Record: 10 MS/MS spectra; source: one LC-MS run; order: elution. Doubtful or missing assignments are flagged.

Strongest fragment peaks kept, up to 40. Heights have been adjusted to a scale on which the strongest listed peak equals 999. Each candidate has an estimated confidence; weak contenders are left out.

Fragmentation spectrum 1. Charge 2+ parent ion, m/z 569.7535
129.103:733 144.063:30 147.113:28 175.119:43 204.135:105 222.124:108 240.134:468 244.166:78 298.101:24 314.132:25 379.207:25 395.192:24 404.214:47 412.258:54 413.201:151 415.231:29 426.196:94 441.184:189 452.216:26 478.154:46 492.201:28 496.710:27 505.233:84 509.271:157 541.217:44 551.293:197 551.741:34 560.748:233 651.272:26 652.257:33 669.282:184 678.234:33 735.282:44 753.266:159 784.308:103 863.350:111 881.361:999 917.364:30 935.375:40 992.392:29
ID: EKPDQDAEGK with a sodium ion in place of a proton (+21.982 Da) (unlocalised) [0.90]
Protein match: Brain acid soluble protein 1 (BASP1, P80723)
Precursor neutral mass: 1137.492 Da
Peak annotations: y8 881.361; y1-H2O 129.103; b2-H2O 240.134; parent-H2O++ 560.748; y8++ 441.184; y6 669.282; y8-H2O 863.350; y2 204.135; y7 784.308; y9++ 505.233; y4 404.214; int(PDQD[+21.9819]) 478.154; b8 935.375; y6-NH3 652.257; int(PDQD[+21.9819]AE) 678.234; b8-H2O 917.364; b9 992.392; y1 147.113; y6-H2O 651.272; b4-H2O 452.216

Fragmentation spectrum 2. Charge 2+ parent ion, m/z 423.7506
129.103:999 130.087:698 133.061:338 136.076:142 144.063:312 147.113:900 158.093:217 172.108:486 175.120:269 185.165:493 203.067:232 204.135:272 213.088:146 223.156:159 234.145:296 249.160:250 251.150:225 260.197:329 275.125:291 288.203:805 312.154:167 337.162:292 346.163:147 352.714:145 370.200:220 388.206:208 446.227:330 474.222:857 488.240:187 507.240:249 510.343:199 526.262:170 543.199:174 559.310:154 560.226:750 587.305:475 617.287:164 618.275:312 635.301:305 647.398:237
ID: [+57.0215]-AAHHIIK [0.35] / AAH[+57.0215]HIIK [0.35] / none of these [0.30]
Positional isomers that this scan does not fully resolve.
Precursor neutral mass: 845.487 Da
Peak annotations (best match): y1-H2O 129.103; y1 147.113; b4 474.222; y1-NH3 130.087; a2 172.108; b5 587.305; a4 446.227; y2 260.197; b3 337.162; y5 647.398; int(HHI) 388.206; y4 510.343; a5 559.310; int(AHH) 346.163

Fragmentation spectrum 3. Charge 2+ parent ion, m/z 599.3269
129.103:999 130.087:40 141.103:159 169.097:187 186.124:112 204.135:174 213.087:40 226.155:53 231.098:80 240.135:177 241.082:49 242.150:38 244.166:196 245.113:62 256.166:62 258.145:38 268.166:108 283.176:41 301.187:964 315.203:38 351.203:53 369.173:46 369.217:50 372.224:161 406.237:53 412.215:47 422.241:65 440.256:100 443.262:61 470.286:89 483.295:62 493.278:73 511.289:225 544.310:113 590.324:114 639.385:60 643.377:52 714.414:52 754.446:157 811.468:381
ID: KQ[+0.9840]KPAQ[+0.9840]DVPGK [0.45] / none of these [0.55]
Precursor neutral mass: 1196.639 Da
Peak annotations: y1-H2O 129.103; y3 301.187; b2-H2O 240.135; y2 204.135; parent-H2O++ 590.324; y2-H2O 186.124; b4 483.295; b3-NH3 369.217; y3-H2O 283.176; y1-NH3 130.087; b2 258.145

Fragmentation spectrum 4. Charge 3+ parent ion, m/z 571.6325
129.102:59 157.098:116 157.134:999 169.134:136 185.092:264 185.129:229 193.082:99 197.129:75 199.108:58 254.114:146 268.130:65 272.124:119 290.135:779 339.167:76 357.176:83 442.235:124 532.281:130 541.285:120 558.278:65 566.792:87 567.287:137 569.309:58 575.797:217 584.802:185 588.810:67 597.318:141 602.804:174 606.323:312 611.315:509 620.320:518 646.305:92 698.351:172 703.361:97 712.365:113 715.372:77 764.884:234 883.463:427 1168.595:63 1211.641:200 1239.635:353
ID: AIPVSREEK[+57.0215]PTSAPSS [0.15] / AIPVSRE[+57.0215]EKPTSAPSS [0.10] / AIPVSREE[+57.0215]KPTSAPSS [0.10] / none of these [0.65]
Positional isomers that this scan does not fully resolve.
Precursor neutral mass: 1711.876 Da
Peak annotations (best match): a2 157.134; y3 290.135; y14++ 764.884; b2 185.129; int(PVSREE) 698.351; y3-H2O 272.124; y2 193.082; y7 646.305; int(PTSA) 357.176; int(PVSRE) 569.309

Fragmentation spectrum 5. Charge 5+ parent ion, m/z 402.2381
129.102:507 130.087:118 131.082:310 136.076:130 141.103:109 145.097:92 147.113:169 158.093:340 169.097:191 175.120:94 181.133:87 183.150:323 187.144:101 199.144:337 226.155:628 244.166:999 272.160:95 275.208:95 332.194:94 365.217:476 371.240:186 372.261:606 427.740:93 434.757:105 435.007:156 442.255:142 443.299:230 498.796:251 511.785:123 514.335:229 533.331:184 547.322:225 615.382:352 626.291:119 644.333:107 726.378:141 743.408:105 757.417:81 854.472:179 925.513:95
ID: [+57.0215]-TIPITREEKPAVTAAPKK [0.40] / none of these [0.60]
Precursor neutral mass: 2006.154 Da
Peak annotations: a2 244.166; y3 372.261; y1-H2O 129.102; y6 615.382; a1 131.082; y4 443.299; y5 514.335; int(ITR) 371.240; y1 147.113; int(PITREE) 726.378; y1-NH3 130.087; y2 275.208; b2 272.160

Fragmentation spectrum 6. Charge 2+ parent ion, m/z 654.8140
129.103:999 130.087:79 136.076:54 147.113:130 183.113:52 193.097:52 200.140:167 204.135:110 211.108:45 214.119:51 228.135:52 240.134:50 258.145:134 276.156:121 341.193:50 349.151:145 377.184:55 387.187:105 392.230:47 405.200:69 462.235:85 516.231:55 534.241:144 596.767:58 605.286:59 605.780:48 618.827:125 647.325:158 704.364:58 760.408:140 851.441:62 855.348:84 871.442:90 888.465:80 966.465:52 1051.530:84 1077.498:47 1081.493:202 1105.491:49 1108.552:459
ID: VQDDFVEIHGK, carrying a sodium ion in place of a proton (+21.982 Da) at an undetermined site [0.90]
Protein match: Alpha-crystallin A chain (CRYAA, P02489)
Precursor neutral mass: 1307.613 Da
Peak annotations: y1-H2O 129.103; y9 1081.493; a2 200.140; y1 147.113; y2 204.135; b7 855.348; y1-NH3 130.087; y7 851.441; y10++ 605.286; y6 704.364; y10-NH3++ 596.767; b2 228.135; y8 966.465; y3 341.193; b9 1105.491; a9 1077.498; b2-NH3 211.108

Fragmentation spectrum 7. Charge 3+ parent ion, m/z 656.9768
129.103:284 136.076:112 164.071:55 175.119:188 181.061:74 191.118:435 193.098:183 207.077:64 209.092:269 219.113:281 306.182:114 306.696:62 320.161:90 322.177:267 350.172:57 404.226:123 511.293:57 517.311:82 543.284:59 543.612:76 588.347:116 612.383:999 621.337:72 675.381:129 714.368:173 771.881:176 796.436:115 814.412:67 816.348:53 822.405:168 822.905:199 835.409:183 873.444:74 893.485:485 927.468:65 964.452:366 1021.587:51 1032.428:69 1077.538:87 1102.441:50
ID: FATDGEGYKP[+15.9949]C[+57.0215]DPQVIR [0.35] / none of these [0.65]
Precursor neutral mass: 1967.909 Da
Peak annotations: y5 612.383; a2 191.118; b2 219.113; y1 175.119; Imm-Y 136.076; b3 320.161; y5++ 306.696

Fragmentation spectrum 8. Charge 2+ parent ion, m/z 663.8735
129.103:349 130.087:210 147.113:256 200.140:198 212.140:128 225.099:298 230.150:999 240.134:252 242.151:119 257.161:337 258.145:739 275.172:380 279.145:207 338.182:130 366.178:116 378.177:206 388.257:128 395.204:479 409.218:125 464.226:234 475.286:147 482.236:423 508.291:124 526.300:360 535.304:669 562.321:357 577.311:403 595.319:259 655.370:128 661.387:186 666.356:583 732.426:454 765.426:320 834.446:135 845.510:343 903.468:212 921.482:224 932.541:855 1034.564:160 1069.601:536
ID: [+57.0215]-SLHSIAVSSIQK [0.75] / none of these [0.25]
Precursor neutral mass: 1325.732 Da
Peak annotations: a2 230.150; y9 932.541; b2 258.145; y10++ 535.304; b6 666.356; y10 1069.601; b3 395.204; y7 732.426; b4 482.236; b5-H2O 577.311; y2 275.172; y10-H2O++ 526.300; y5 562.321; y1-H2O 129.103; y8 845.510; y2-H2O 257.161; b7 765.426; int(HS) 225.099; b5 595.319; y1 147.113; b2-H2O 240.134; b4-H2O 464.226; b9-H2O 921.482; y1-NH3 130.087; y6 661.387; b10-H2O 1034.564; y4 475.286; b8-H2O 834.446; int(LHS) 338.182; y3 388.257; int(HSIA) 409.218; int(IQ) 242.151

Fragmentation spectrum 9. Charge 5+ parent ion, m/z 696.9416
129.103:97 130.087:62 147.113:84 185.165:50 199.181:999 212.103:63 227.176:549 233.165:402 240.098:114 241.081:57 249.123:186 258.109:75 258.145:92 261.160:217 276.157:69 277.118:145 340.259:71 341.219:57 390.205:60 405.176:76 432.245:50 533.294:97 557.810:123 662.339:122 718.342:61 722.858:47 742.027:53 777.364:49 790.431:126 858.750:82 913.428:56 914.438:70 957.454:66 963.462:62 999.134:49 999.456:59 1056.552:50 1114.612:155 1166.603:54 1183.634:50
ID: IIIFEQENFQGHSHELNGP[+15.9949]C[+57.0215]PNLKETGVEK [0.20] / IIIFEQENFQGH[+15.9949]SHELNGPC[+57.0215]PNLKETGVEK [0.10] / IIIFEQENFQGHSH[+15.9949]ELNGPC[+57.0215]PNLKETGVEK [0.10] / none of these [0.60]
Positional isomers that this scan does not fully resolve.
Precursor neutral mass: 3479.672 Da
Peak annotations (best match): a2 199.181; b2 227.176; int(IF-CO) 233.165; int(IF) 261.160; int(FE-CO) 249.123; y10 1114.612; int(FE) 277.118; y7 790.431; y10++ 557.810; y6 662.339; int(EQ-H2O) 240.098; y1-H2O 129.103; y5 533.294; y2-H2O 258.145; y1 147.113; int(FEQ) 405.176; int(EQ) 258.109; b3 340.259; y2 276.157; int(PN) 212.103; y1-NH3 130.087; int(IFE) 390.205; y4 432.245; y13++ 722.858

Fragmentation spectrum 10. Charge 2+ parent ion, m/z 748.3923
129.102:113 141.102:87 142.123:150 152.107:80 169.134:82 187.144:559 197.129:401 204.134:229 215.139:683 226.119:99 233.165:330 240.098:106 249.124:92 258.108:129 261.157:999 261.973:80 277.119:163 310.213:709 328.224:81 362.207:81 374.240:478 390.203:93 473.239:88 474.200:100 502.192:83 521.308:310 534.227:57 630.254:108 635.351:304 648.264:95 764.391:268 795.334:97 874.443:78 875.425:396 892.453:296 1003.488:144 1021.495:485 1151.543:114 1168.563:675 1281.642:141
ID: unknown
Precursor neutral mass: 1494.770 Da

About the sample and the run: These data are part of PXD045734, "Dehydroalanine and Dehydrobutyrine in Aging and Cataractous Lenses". Sampled organism(s): Homo sapiens. Experimental condition: material: lens fiber cells; extract: urea-insoluble fraction. Peptides were generated by digestion with trypsin. Run on Q Exactive, fragmented with HCD.